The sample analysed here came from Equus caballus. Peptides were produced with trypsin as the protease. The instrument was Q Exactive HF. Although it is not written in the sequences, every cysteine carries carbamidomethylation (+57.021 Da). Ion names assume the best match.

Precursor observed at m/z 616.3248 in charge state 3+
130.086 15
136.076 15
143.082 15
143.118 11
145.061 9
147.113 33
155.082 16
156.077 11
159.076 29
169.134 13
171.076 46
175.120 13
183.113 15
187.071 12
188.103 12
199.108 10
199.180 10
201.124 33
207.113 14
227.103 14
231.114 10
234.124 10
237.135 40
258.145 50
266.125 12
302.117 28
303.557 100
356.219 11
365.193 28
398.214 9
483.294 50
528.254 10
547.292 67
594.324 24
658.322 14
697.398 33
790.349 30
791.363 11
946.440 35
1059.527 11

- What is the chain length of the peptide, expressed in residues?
  Residues: 16.

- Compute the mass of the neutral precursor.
  The m/z less the proton mass (1.00728), all multiplied by 3, is 1845.953 Da.

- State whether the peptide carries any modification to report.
  Yes, the following: deamidation on N6 and oxidation on P12.

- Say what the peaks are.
  147.113 is y1 +K, 547.292 is y5, 237.135 is b2 +VH, 365.193 is b3 +Q, 528.254 is b4 +Y, 790.349 is b6 +FN(deam), 946.440 is b8 +VG, 1059.527 is b9 +L, 130.086 is y1-NH3, 658.322 is y6-NH3, 302.117 is internal P(ox)GM, 136.076 is immonium Y

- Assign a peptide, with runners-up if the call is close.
  VHQYFN(deam)VGLIQP(ox)GMVK
Match confidence: 0.85
Lower-ranked matches: VHQYFN(deam)VGLIQPGM(ox)VK (0.10)

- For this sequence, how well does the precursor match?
  Calc. m/z 616.3222, error +4.2 ppm.

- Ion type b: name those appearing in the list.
  b2, b3, b4, b6, b8 and b9.

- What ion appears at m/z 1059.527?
  What appears at m/z 1059.527 is b9, namely the first 9 residues (VHQYFNVGL), charge 1+.